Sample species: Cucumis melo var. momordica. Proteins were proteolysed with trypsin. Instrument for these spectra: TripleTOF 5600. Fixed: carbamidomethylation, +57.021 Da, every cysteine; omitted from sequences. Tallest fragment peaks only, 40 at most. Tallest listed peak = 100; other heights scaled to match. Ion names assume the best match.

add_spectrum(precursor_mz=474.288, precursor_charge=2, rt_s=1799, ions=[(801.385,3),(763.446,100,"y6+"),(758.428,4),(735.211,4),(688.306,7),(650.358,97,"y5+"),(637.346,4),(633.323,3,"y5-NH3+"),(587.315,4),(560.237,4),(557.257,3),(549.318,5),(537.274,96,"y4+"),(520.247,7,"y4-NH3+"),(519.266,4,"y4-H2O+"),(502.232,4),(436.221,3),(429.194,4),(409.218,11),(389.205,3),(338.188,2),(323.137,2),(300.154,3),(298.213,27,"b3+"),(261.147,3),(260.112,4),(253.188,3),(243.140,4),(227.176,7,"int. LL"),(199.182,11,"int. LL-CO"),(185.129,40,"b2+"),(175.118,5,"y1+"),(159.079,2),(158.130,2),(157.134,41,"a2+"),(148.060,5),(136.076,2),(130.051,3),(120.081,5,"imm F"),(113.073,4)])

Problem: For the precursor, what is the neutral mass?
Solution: M = (m/z − 1.00728) × 2 = 946.561 Da.

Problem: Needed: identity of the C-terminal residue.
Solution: The residue is arginine (R).

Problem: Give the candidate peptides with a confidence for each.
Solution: ALLLSFQR
Confidence: 0.98

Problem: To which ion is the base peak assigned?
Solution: The peak at m/z 763.446 belongs to y6+, i.e. the last 6 residues (LLSFQR), charge 1+.

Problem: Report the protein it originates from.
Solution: Cytochrome P450 89A2 (E6C27_scaffold75G00900, A0A5A7TI51), residues 208 to 215 (shared; other genes: 1).